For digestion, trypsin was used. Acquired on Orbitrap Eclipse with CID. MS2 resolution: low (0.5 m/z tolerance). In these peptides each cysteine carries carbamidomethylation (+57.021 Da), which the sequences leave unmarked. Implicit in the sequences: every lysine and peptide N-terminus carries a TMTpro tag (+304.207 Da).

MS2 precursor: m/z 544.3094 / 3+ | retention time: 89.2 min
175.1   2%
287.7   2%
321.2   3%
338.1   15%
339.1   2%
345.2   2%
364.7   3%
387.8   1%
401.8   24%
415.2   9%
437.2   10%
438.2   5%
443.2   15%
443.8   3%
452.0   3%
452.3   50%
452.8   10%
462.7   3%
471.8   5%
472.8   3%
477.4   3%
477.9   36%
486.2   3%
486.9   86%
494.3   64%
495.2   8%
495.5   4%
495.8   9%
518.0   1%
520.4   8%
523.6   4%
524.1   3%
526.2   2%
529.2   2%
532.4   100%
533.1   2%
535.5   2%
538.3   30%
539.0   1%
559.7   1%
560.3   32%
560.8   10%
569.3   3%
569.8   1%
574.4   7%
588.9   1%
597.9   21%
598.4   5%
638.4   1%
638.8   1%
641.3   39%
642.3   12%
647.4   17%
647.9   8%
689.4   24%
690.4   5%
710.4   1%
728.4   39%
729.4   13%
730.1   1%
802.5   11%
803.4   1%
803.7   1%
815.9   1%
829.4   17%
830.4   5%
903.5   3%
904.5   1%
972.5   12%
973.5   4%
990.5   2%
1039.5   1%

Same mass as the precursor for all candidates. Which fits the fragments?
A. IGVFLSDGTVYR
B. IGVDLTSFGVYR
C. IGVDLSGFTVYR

Final answer: B, IGVDLTSFGVYR. In terms of matched b and y ions, the counts are 7 for A, 17 for B and 11 for C.

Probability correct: 0.99
Interpreted peaks: b7-H2O++ (486.9) | y4 (494.3) | b6++ (452.3) | y5 (641.3) | y6 (728.4) | b8-H2O++ (560.3) | precursor-H2O+++ (538.3) | b5++ (401.8) | b4 (689.4) | b9++ (597.9) | b10++ (647.4) | y7 (829.4) | b6-H2O++ (443.2) | y2 (338.1) | y6 iso1 (729.4) | b7-H2O (972.5) | y5 iso1 (642.3) | b5 (802.5) | y3 (437.2) | b7++ (495.8) | y7++ (415.2) | y4 iso1 (495.2) | y9-H2O++ (520.4) | b3 (574.4) | y7 iso1 (830.4) | y8++ (471.8) | b4 iso1 (690.4) | b7-H2O iso1 (973.5) | y8-H2O++ (462.7) | b6 (903.5) | b8++ (569.3) | y6++ (364.7) | b6 iso1 (904.5) | b5 iso1 (803.4)